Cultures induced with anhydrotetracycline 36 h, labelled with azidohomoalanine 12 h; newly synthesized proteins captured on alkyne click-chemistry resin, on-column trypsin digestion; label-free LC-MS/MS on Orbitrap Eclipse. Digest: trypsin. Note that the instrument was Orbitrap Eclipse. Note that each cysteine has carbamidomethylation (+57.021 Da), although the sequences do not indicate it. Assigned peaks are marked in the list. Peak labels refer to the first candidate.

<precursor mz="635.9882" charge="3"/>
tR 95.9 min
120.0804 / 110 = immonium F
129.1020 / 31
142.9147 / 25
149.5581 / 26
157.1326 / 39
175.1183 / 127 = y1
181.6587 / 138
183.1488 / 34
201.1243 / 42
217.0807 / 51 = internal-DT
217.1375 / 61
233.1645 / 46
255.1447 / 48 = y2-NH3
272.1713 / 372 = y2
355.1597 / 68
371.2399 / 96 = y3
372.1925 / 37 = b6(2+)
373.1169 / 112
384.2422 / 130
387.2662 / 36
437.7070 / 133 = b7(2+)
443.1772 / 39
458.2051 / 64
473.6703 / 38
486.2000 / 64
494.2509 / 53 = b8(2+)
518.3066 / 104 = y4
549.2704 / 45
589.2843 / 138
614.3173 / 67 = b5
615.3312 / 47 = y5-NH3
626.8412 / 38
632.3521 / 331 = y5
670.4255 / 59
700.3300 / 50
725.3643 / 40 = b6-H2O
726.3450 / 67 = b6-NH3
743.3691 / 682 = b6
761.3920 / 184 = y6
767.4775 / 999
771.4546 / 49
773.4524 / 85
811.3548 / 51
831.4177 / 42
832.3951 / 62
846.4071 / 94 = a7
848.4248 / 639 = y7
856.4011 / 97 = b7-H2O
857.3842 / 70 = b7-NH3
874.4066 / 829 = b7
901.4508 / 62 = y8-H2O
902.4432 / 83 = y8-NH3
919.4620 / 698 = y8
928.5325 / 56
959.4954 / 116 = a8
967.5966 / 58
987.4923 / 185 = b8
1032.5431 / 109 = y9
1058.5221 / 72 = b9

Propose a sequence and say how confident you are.
QRDTLEMIASENFVPR (99%)